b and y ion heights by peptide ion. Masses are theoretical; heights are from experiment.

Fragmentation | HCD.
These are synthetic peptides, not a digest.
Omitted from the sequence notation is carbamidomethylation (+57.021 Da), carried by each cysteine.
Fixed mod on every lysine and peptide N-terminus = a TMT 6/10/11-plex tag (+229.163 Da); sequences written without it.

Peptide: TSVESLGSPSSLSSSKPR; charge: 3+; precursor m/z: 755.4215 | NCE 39
BEGIN PEAKS
mz:175.119 ab:16 y1
mz:272.172 ab:31 y2
mz:331.218 ab:32 b1
mz:418.250 ab:31 b2
mz:445.766 ab:6 y6++
mz:502.309 ab:13 y7++
mz:517.318 ab:35 b3
mz:545.825 ab:13 y8++
mz:637.867 ab:100 y10++
mz:646.361 ab:82 b4
mz:681.383 ab:18 y11++
mz:709.894 ab:20 y12++
mz:733.393 ab:96 b5
mz:766.436 ab:14 y13++
mz:803.494 ab:15 y5
mz:809.952 ab:18 y14++
mz:846.477 ab:39 b6
mz:874.473 ab:22 y15++
mz:890.526 ab:58 y6
mz:903.498 ab:60 b7
mz:924.007 ab:10 y16++
mz:967.523 ab:22 y17++
mz:990.531 ab:67 b8
mz:1003.610 ab:23 y7
mz:1045.573 ab:10 b17++
mz:1090.642 ab:24 y8
mz:1177.674 ab:27 y9
mz:1274.727 ab:71 y10
mz:1361.759 ab:14 y11
mz:1418.780 ab:32 y12
END PEAKS

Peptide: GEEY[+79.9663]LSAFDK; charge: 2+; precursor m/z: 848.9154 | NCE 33
BEGIN PEAKS
mz:287.192 ab:11 b1
mz:376.276 ab:100 y1
mz:416.234 ab:21 b2
mz:491.303 ab:16 y2
mz:545.277 ab:17 b3
mz:638.371 ab:13 y3
mz:709.408 ab:9 y4
mz:788.307 ab:13 b4
mz:796.440 ab:15 y5
mz:901.391 ab:10 b5
mz:909.524 ab:7 y6
mz:988.423 ab:5 b6
mz:1059.460 ab:5 b7
mz:1152.554 ab:4 y7
mz:1206.528 ab:5 b8
mz:1281.597 ab:2 y8
mz:1321.555 ab:22 b9
END PEAKS

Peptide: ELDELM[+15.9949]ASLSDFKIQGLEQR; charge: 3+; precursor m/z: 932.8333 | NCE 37
BEGIN PEAKS
mz:175.119 ab:34 y1
mz:303.178 ab:64 y2
mz:359.213 ab:45 b1
mz:432.220 ab:6 y3
mz:472.297 ab:19 b2
mz:545.304 ab:2 y4
mz:587.324 ab:72 b3
mz:600.867 ab:6 y8++
mz:602.326 ab:26 y5
mz:674.401 ab:100 y9++
mz:716.366 ab:51 b4
mz:730.384 ab:15 y6
mz:731.914 ab:11 y10++
mz:775.430 ab:9 y11++
mz:829.450 ab:36 b5
mz:831.972 ab:9 y12++
mz:843.468 ab:17 y7
mz:875.488 ab:11 y13++
mz:911.007 ab:17 y14++
mz:976.486 ab:9 b6
mz:977.516 ab:6 b13++
mz:984.525 ab:6 y15++
mz:1311.690 ab:4 b19++
mz:1347.795 ab:9 y9
mz:1549.854 ab:4 y11
END PEAKS

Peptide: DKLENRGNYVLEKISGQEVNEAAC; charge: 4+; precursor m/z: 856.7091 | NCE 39
BEGIN PEAKS
mz:179.048 ab:100 y1
mz:250.086 ab:25 y2
mz:321.123 ab:1 y3
mz:345.197 ab:10 b1
mz:351.731 ab:1 b2++
mz:472.794 ab:2 b4++
mz:516.956 ab:1 b9+++
mz:529.816 ab:1 b5++
mz:549.979 ab:2 b10+++
mz:587.674 ab:1 b11+++
mz:607.867 ab:2 b6++
mz:630.688 ab:1 b12+++
mz:693.399 ab:2 b8++
mz:702.455 ab:2 b2
mz:749.774 ab:6 b13+++
mz:774.930 ab:3 b9++
mz:787.468 ab:4 b14+++
mz:816.479 ab:4 b15+++
mz:824.465 ab:2 b10++
mz:835.486 ab:4 b16+++
mz:878.172 ab:9 b17+++
mz:881.007 ab:2 b11++
mz:921.187 ab:14 b18+++
mz:944.582 ab:3 b4
mz:945.528 ab:5 b12++
mz:954.209 ab:2 b19+++
mz:992.224 ab:5 b20+++
mz:1035.238 ab:2 b21+++
mz:1124.157 ab:1 b13++
END PEAKS

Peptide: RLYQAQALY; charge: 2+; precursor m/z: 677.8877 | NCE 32
BEGIN PEAKS
mz:182.081 ab:7 y1
mz:295.165 ab:8 y2
mz:386.271 ab:3 b1
mz:395.742 ab:6 b4++
mz:431.261 ab:7 b5++
mz:495.290 ab:100 b6++
mz:530.809 ab:86 b7++
mz:587.351 ab:34 b8++
mz:662.419 ab:3 b3
mz:790.477 ab:6 b4
mz:861.514 ab:10 b5
mz:989.573 ab:17 b6
mz:1060.610 ab:25 b7
mz:1173.694 ab:4 b8
END PEAKS

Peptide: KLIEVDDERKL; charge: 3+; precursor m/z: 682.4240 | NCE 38
BEGIN PEAKS
mz:294.218 ab:3 b1++
mz:323.234 ab:14 y3++
mz:350.760 ab:5 b2++
mz:387.755 ab:100 y4++
mz:407.302 ab:5 b3++
mz:445.269 ab:27 y5++
mz:471.823 ab:9 b4++
mz:489.360 ab:7 y2
mz:502.782 ab:1 y6++
mz:521.357 ab:2 b5++
mz:552.317 ab:10 y7++
mz:578.871 ab:5 b6++
mz:587.428 ab:8 b1
mz:616.838 ab:1 y8++
mz:636.384 ab:6 b7++
mz:673.380 ab:2 y9++
mz:700.512 ab:4 b2
mz:700.906 ab:1 b8++
mz:729.922 ab:2 y10++
mz:774.503 ab:7 y4
mz:778.956 ab:2 b9++
mz:813.596 ab:3 b3
mz:889.530 ab:4 y5
mz:942.639 ab:5 b4
mz:1041.707 ab:1 b5
mz:1103.626 ab:1 y7
mz:1156.734 ab:6 b6
mz:1232.668 ab:1 y8
mz:1271.761 ab:11 b7
END PEAKS

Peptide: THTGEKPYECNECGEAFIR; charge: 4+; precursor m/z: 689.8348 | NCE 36
BEGIN PEAKS
mz:175.119 ab:18 y1
mz:234.642 ab:5 b2++
mz:285.166 ab:5 b3++
mz:288.203 ab:7 y2
mz:313.677 ab:5 b4++
mz:331.218 ab:9 b1
mz:371.554 ab:21 b6+++
mz:378.198 ab:11 b5++
mz:403.905 ab:9 b7+++
mz:426.705 ab:2 y7++
mz:435.271 ab:14 y3
mz:458.259 ab:8 b8+++
mz:468.277 ab:16 b2
mz:501.273 ab:17 b9+++
mz:506.309 ab:37 y4
mz:554.617 ab:7 b10+++
mz:556.827 ab:100 b6++
mz:569.324 ab:4 b3
mz:592.631 ab:9 b11+++
mz:605.353 ab:4 b7++
mz:626.346 ab:4 b4
mz:635.351 ab:12 y5
mz:635.645 ab:8 b12+++
mz:686.885 ab:18 b8++
mz:692.373 ab:63 y6
mz:751.406 ab:36 b9++
mz:755.389 ab:10 b5
mz:831.422 ab:11 b10++
mz:852.403 ab:55 y7
mz:888.443 ab:18 b11++
mz:952.964 ab:11 b12++
mz:981.446 ab:17 y8
mz:1001.472 ab:1 y14++
mz:1095.489 ab:11 y9
mz:1112.646 ab:2 b6
mz:1255.519 ab:5 y10
mz:1384.562 ab:2 y11
mz:1644.678 ab:1 y13
END PEAKS

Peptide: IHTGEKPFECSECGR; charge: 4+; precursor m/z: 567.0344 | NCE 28
BEGIN PEAKS
mz:175.119 ab:13 y1
mz:232.140 ab:9 y2
mz:240.660 ab:27 b2++
mz:291.184 ab:17 b3++
mz:304.626 ab:1 y5++
mz:319.695 ab:17 b4++
mz:343.254 ab:42 b1
mz:375.566 ab:65 b6+++
mz:384.216 ab:28 b5++
mz:384.642 ab:6 y6++
mz:392.171 ab:35 y3
mz:407.917 ab:15 b7+++
mz:456.940 ab:12 b8+++
mz:480.313 ab:46 b2
mz:499.954 ab:15 b9+++
mz:521.214 ab:24 y4
mz:553.297 ab:4 b10+++
mz:562.845 ab:100 b6++
mz:571.224 ab:17 y9++
mz:581.361 ab:3 b3
mz:582.308 ab:1 b11+++
mz:608.246 ab:59 y5
mz:611.371 ab:3 b7++
mz:625.322 ab:1 b12+++
mz:638.382 ab:4 b4
mz:641.628 ab:1 y14+++
mz:684.906 ab:11 b8++
mz:749.427 ab:21 b9++
mz:749.853 ab:12 y10++
mz:767.425 ab:14 b5
mz:768.276 ab:66 y6
mz:814.374 ab:8 y11++
mz:829.442 ab:3 b10++
mz:842.885 ab:26 y12++
mz:893.409 ab:10 y13++
mz:897.319 ab:45 y7
mz:1044.387 ab:26 y8
mz:1141.440 ab:34 y9
END PEAKS